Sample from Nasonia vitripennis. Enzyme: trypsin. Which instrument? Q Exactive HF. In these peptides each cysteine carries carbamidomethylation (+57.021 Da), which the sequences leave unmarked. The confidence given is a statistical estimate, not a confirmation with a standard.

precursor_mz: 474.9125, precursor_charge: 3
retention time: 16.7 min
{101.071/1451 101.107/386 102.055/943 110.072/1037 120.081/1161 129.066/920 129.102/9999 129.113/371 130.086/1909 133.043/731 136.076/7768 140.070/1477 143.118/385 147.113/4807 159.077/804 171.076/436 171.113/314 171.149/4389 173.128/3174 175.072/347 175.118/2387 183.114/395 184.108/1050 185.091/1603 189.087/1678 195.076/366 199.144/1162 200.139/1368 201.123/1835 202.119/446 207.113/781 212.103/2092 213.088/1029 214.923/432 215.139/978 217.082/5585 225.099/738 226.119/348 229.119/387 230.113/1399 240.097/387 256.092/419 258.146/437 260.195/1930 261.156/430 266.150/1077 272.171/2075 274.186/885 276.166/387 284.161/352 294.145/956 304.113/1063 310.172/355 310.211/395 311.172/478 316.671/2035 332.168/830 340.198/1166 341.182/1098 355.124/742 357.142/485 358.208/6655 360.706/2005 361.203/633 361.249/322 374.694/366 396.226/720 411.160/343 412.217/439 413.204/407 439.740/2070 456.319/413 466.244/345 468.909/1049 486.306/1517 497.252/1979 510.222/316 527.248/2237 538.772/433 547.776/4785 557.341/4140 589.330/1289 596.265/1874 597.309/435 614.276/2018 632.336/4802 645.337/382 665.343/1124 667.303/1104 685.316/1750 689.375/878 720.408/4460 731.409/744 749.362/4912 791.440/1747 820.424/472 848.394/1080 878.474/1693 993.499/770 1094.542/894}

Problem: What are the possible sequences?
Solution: QTVTDSAYAKPNK (99%)

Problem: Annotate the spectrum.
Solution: 101.071 = a1, 101.107 = immonium K, 129.102 = y1-H2O, 130.086 = y1-NH3, 136.076 = immonium Y, 147.113 = y1, 159.077 = int(SA), 173.128 = int(TV-CO), 183.114 = int(TV-H2O), 189.087 = int(TD-CO), 200.139 = int(AK), 201.123 = int(TV), 202.119 = a2, 212.103 = b2-H2O, 213.088 = b2-NH3, 217.082 = int(TD), 230.113 = b2, 261.156 = y2, 304.113 = int(TDS), 311.172 = b3-H2O, 340.198 = y3-H2O, 341.182 = y3-NH3, 358.208 = y3, 360.706 = y6++, 396.226 = y7++, 412.217 = b4-H2O, 413.204 = b4-NH3, 439.740 = y8++, 468.909 = parent-H2O+++, 486.306 = y4, 497.252 = y9++, 527.248 = b5-H2O, 538.772 = y10-H2O++, 547.776 = y10++, 557.341 = y5, 597.309 = y11++, 614.276 = b6-H2O, 685.316 = b7-H2O, 720.408 = y6, 791.440 = y7, 878.474 = y8, 993.499 = y9, 1094.542 = y10